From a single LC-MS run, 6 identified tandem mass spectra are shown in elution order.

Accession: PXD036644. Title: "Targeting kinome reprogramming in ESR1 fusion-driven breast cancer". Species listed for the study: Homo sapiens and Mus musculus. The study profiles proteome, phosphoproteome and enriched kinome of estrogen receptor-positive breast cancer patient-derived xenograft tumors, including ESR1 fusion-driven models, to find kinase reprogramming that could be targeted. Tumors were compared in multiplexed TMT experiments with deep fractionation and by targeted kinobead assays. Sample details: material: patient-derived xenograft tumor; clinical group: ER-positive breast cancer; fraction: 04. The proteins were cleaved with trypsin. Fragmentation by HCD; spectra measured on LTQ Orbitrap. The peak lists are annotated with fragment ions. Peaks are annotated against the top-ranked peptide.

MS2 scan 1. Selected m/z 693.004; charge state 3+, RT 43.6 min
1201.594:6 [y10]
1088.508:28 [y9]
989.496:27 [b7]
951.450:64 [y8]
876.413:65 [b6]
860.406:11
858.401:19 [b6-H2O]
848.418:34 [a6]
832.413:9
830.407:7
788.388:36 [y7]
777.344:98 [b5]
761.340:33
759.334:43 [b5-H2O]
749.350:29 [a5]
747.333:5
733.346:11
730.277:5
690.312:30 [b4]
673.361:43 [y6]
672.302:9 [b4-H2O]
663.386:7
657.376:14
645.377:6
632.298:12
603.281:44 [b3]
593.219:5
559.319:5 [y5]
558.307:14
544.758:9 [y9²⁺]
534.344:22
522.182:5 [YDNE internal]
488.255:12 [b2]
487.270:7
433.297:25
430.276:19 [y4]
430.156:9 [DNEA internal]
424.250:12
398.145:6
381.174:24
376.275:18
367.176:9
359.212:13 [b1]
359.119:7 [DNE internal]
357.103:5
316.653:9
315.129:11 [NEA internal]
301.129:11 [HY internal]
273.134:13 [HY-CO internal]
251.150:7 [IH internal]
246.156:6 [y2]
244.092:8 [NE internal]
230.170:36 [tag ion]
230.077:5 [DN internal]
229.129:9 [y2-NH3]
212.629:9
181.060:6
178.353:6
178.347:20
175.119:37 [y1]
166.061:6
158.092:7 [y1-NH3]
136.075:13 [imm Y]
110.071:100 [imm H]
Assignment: [+229.1629]-EEDSSVIHYDNEAIAR (99%)
Backbone bonds with an ion: 14 of 15
Order not shown by the fragments: A13-I14

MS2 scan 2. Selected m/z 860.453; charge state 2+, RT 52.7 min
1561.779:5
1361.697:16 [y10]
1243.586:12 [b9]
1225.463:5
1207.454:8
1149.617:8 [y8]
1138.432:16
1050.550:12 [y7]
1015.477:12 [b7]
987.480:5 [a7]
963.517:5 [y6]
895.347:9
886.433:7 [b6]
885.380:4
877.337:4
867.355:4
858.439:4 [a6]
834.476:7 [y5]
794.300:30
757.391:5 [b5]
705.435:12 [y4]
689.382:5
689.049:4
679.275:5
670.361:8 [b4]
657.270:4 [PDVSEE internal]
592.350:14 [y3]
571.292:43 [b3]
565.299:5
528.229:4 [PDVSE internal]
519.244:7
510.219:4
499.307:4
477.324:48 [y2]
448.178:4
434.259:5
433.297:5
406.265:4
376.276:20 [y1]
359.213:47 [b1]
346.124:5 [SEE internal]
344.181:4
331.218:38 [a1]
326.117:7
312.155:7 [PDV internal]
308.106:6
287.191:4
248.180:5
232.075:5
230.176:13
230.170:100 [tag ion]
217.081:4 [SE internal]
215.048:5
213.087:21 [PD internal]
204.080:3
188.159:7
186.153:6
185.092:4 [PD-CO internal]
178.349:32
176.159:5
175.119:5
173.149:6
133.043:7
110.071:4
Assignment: [+229.1629]-EPDVSEELDTK[+229.1629] (99%)
Backbone bonds with an ion: 9 of 10
Taxon: Homo sapiens
Order not shown by the fragments: P2-D3

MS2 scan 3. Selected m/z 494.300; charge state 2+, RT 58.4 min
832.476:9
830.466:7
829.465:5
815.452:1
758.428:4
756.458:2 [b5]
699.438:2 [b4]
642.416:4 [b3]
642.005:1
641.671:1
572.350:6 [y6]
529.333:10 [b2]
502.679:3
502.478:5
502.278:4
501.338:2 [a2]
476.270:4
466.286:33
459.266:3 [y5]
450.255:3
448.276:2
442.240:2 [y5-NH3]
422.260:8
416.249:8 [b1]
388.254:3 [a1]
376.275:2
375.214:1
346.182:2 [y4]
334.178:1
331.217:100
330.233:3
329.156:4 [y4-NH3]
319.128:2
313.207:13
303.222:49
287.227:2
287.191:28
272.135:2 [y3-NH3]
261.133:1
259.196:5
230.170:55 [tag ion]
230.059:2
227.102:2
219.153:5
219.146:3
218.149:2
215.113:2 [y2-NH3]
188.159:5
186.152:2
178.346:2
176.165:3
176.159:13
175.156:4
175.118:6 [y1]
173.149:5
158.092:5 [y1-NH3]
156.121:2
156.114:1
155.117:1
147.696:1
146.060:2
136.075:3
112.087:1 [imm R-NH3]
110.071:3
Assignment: [+229.1629]-WLIGGGR (90%)
Backbone bonds with an ion: 6 of 6
Order not shown by the fragments: none

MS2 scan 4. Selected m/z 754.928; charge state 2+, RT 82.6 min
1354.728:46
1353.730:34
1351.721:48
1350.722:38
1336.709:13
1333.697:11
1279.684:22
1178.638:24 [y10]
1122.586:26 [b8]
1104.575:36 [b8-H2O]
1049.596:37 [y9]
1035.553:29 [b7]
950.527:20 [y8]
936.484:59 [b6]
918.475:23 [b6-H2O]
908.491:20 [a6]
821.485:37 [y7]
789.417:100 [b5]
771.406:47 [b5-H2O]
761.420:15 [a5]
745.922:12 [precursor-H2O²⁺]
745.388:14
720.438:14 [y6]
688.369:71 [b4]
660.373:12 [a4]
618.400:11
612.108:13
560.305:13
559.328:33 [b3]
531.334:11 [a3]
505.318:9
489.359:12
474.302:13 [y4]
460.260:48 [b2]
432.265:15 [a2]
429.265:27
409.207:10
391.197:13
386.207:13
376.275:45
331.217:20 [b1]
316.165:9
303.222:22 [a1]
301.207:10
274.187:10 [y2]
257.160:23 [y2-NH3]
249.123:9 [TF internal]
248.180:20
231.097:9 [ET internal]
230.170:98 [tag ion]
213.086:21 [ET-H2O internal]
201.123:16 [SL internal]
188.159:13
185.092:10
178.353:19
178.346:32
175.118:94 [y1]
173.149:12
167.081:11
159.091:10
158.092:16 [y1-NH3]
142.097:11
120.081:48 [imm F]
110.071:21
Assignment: [+229.1629]-TEVETFVSLVR (99%)
Backbone bonds with an ion: 10 of 10
Order not shown by the fragments: none

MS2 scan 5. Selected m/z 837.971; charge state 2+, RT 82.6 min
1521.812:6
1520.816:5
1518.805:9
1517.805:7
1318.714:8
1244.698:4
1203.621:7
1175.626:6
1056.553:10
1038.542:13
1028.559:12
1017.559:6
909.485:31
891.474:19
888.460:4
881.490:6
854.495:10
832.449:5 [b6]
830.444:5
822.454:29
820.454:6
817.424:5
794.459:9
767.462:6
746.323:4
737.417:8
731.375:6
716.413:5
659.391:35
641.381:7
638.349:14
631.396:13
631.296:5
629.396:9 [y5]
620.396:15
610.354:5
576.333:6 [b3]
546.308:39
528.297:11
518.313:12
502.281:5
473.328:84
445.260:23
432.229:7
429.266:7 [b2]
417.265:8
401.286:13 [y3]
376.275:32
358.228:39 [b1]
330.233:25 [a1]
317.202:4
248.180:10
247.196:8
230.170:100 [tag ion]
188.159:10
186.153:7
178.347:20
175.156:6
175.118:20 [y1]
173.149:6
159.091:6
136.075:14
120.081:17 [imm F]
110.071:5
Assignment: [+229.1629]-QAFAGQVDLDLLR (99%)
Backbone bonds with an ion: 7 of 12
Order not shown by the fragments: A4-Q6, V7-D8, L9-D10
Another precursor seems to contribute: [+229.1629]-QSTLYSFFPK[+229.1629] (2+), giving y1 376.275 | b2 445.260 | y2 473.328 | b3 546.308 | y3 620.396 | b4 659.391 | y4 767.462 | b5 822.454 | y5 854.495 | b6 909.485 | y6 1017.559 | b7 1056.553 | b8 1203.621 | y9 1318.714

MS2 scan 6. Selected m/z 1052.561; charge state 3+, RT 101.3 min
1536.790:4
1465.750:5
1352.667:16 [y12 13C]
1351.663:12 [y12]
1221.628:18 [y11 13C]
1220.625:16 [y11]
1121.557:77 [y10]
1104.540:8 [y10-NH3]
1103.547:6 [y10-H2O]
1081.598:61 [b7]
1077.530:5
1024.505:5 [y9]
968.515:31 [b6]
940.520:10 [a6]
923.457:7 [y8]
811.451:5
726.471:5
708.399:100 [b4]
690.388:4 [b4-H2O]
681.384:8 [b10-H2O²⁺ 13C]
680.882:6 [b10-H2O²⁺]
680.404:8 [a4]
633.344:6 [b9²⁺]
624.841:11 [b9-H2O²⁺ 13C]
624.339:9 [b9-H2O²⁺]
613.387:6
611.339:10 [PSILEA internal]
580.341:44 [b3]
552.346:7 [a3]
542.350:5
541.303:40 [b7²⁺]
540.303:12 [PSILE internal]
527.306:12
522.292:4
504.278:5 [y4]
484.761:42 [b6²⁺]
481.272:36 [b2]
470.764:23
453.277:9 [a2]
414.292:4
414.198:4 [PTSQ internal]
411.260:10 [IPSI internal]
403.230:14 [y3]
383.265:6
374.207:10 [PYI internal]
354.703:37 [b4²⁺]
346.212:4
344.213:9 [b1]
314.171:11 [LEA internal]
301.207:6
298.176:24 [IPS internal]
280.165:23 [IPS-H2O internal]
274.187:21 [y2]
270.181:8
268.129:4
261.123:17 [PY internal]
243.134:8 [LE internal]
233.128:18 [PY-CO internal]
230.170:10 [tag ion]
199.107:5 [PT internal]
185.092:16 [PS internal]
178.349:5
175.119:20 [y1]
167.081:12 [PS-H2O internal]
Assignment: [+229.1629]-NHVQPYIPSILEALMVPTSQGFTEVR (99%)
Backbone bonds with an ion: 16 of 25
Order not shown by the fragments: P5-Y6, P8-S9, I10-L14, S19-F22